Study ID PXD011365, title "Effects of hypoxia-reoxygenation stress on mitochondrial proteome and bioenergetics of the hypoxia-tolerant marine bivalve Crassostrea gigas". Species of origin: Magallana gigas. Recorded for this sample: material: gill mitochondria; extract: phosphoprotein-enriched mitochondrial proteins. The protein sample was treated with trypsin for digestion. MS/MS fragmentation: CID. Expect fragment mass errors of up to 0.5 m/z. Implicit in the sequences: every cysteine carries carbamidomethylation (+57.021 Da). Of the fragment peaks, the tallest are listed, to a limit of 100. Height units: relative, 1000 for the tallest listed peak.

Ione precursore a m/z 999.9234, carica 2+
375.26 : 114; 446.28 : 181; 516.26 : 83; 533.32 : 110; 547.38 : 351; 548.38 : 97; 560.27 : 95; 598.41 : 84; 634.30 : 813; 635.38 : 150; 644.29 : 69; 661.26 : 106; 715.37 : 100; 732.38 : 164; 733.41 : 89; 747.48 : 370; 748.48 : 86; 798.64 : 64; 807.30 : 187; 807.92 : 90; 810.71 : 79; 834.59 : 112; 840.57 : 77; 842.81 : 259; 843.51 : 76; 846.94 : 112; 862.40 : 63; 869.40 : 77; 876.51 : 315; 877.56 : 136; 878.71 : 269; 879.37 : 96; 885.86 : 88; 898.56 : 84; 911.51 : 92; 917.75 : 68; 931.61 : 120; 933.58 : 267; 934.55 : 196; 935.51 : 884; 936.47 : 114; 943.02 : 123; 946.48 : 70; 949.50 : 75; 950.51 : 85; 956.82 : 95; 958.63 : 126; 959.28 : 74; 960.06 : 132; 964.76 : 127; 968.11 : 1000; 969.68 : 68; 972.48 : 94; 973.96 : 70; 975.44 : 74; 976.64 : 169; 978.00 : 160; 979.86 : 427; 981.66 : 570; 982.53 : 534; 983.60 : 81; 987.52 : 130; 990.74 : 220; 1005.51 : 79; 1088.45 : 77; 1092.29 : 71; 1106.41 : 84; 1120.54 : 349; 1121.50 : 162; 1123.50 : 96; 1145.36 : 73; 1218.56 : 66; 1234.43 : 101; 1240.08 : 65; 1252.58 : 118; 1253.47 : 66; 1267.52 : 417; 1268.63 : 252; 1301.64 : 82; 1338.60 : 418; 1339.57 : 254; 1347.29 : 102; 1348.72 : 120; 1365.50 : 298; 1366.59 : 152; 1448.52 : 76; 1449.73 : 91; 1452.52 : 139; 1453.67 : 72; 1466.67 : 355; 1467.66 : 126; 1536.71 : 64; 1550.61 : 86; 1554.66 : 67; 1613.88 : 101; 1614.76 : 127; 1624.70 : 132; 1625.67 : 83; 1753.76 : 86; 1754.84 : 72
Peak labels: 375.26: y3 +EAR; 446.28: y4 +A; 547.38: y5 +T; 634.30: y6 +S; 747.48: y7 +L; 876.51: y8 +E; 1005.51: y9 +E; 1120.54: y10 +D; 1267.52: y11 +M(+15.99); 1338.60: y12 +A; 1466.67: y13 +Q; 807.30: y14 2+ +M(+15.99); 842.81: y15 2+ +A; 943.02: y17 2+ +EA; 533.32: b5; 661.26: b6 +Q; 732.38: b7 +A; 879.37: b8 +M(+15.99); 1123.50: b10 +DE; 1252.58: b11 +E; 1365.50: b12 +L; 1452.52: b13 +S; 1624.70: b15 +TA; 1753.76: b16 +E; 987.52: y9-H2O; 1448.52: y13-H2O; 869.40: y16-H2O 2+; 516.26: b5-NH3; 644.29: b6-NH3; 715.37: b7-NH3; 862.40: b8-NH3; 1106.41: b10-NH3; 1234.43: b11-H2O; 1536.71: b14-NH3; 548.38: y5 isotope; 635.38: y6 isotope; 733.41: b7 isotope; 748.48: y7 isotope; 877.56: y8 isotope; 1121.50: y10 isotope; 1253.47: b11 isotope; 1268.63: y11 isotope; 1339.57: y12 isotope; 1366.59: b12 isotope; 1453.67: b13 isotope; 1467.66: y13 isotope; 1625.67: b15 isotope; 1754.84: b16 isotope
Putative peptide: NEAAM(+15.99)QAM(+15.99)DEELSTAEAR [0.99]
Modifications: oxidation on M5 and oxidation on M8; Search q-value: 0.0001